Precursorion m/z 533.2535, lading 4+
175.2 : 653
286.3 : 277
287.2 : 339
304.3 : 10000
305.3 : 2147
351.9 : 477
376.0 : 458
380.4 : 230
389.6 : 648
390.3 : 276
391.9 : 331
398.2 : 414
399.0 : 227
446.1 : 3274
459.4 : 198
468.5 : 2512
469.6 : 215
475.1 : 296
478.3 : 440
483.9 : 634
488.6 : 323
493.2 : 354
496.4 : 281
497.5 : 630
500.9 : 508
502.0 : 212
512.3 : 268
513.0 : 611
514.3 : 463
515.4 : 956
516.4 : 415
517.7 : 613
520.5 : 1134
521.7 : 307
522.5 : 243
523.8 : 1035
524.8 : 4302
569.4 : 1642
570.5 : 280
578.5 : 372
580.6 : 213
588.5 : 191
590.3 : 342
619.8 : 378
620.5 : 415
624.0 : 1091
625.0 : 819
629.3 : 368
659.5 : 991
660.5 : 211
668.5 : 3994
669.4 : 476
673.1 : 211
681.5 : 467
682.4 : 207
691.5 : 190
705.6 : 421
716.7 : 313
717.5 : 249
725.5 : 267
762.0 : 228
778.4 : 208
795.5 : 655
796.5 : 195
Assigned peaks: y(1)+ at 175.2, y(3)+ at 459.4, y(4)+ at 590.3, y(9)++ at 569.4, y(11)++ at 668.5, y(11)+++ at 446.1, b(3)+ at 380.4, b(4)+ at 493.2, b(6)+ at 681.5, b(7)+ at 795.5, y(11)-H2O++ at 659.5, b(10)-H2O++ at 523.8, b(12)-H2O++ at 624.0, b(6)+ M+1 at 682.4, b(7)+ M+1 at 796.5
Proposed sequence: LEHLGMNPTAEAYLMM(ox)HR [60%]; LEHLGMNPTAEAYLM(ox)MHR [35%]

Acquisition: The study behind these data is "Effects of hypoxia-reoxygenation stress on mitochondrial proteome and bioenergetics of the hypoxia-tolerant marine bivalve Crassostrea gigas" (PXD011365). Material from Magallana gigas was analysed. Digestion was done with trypsin. The fragment scans are low resolution (about ±0.5 m/z).